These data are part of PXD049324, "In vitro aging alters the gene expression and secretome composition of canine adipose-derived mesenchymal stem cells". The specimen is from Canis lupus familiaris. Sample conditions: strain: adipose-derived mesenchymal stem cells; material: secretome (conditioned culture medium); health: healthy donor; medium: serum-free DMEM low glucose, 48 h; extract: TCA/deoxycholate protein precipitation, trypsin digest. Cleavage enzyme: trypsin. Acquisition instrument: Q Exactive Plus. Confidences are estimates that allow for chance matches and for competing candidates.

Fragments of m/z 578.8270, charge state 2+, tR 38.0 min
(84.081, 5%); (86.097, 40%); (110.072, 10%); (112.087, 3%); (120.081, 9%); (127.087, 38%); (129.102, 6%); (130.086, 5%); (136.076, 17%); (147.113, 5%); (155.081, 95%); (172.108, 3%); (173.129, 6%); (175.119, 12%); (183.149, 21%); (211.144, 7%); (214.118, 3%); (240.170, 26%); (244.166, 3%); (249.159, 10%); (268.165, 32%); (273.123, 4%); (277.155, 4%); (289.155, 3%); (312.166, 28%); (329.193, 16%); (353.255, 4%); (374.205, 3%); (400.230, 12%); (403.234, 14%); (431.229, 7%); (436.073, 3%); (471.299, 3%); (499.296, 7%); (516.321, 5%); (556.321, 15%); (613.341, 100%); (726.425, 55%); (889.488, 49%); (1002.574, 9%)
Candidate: GPIYLGGVAPGR
Probability: 99%
Theoretical neutral mass: 1155.6400 Da; Error: -0.5 ppm; Cleavages seen: 9 of 11; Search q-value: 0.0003; Order taken from the database: G1-P2, P10-G11
Matched peaks: 613.341 = y7; 155.081 = b2; 726.425 = y8; 889.488 = y9; 86.097 = Imm-L/I; 127.087 = a2; 268.165 = b3; 312.166 = y3-NH3; 240.170 = a3; 183.149 = PI-CO internal; 136.076 = Imm-Y; 329.193 = y3; 556.321 = y6; 403.234 = a4; 175.119 = y1; 400.230 = y4; 249.159 = IY-CO internal; 1002.574 = y10; 499.296 = y5; 431.229 = b4; 211.144 = PI internal; 277.155 = IY internal; 112.087 = Imm-R-NH3; 374.205 = PIY internal; 214.118 = GGV internal